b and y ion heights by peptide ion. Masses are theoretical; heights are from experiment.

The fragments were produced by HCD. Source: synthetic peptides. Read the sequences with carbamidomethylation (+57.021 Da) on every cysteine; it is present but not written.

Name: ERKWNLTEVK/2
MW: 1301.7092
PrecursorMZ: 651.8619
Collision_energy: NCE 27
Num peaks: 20
147.113 48 y1
246.181 91 y2
286.151 11 b2
375.224 12 y3
414.246 5 b3
464.754 4 b7++
476.271 12 y4
529.275 39 b8++
578.809 56 b9++
587.341 53 y9++
589.356 4 y5
600.325 8 b4
703.398 4 y6
714.368 9 b5
827.452 16 b6
889.478 4 y7
928.500 16 b7
1017.573 12 y8
1057.542 100 b8
1156.611 41 b9

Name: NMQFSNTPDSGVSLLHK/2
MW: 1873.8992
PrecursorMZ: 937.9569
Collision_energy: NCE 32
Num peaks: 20
147.113 2 y1
246.091 21 b2
284.172 24 y2
374.149 63 b3
397.256 13 y3
510.340 4 y4
521.218 18 b4
526.790 3 y10++
597.372 18 y5
608.250 3 b5
696.440 3 y6
753.462 5 y7
823.340 4 b7
840.494 21 y8
880.935 4 y16++
1052.573 100 y10
1153.621 29 y11
1267.664 22 y12
1354.696 44 y13
1501.765 26 y14

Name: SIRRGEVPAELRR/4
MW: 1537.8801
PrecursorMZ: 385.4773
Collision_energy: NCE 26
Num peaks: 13
175.119 9 y1
222.656 100 y3++
247.817 2 y6+++
257.166 2 b4++
350.198 7 b6++
371.222 20 y6++
394.895 2 y10+++
399.733 15 b7++
420.756 4 y7++
455.597 7 b12+++
483.778 8 b9++
513.788 2 y9++
548.299 41 b10++

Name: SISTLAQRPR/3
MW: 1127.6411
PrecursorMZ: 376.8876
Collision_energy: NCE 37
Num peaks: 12
175.119 47 y1
201.123 20 b2
272.172 54 y2
278.669 5 y4++
314.188 17 y5++
370.730 27 y6++
421.254 22 y7++
428.273 5 y3
464.770 100 y8++
556.331 12 y4
627.369 28 y5
740.453 12 y6

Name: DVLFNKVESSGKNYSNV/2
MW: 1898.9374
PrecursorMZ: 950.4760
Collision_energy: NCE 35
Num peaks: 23
215.103 100 b2
232.129 9 y2
319.161 5 y3
328.187 78 b3
475.255 10 b4
589.298 6 b5
656.331 3 y12++
709.867 6 b13++
717.393 3 b6
724.362 8 y6
781.384 11 y7
791.399 5 b14++
816.461 18 b7
834.915 4 b15++
843.428 4 y15++
868.416 9 y8
945.504 14 b8
955.448 8 y9
1084.491 10 y10
1176.589 5 b11
1183.559 11 y11
1311.654 6 y12
1425.697 4 y13

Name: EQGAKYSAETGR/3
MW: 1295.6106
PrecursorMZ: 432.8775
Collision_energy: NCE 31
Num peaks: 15
167.098 5 y3++
175.119 17 y1
232.140 31 y2
258.108 6 b2
333.188 100 y3
418.201 1 b8++
456.233 33 y8++
462.231 94 y4
491.751 6 y9++
520.262 63 y10++
533.268 59 y5
584.291 4 y11++
620.300 79 y6
783.363 74 y7
911.458 4 y8

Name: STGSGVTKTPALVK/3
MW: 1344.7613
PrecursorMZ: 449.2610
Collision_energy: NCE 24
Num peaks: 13
147.113 4 y1
189.087 12 b2
246.181 2 y2
264.181 1 y5++
429.276 2 y8++
507.321 3 y10++
527.355 5 y5
550.837 5 y11++
579.348 100 y12++
628.403 4 y6
629.872 19 y13++
756.498 2 y7
857.545 4 y8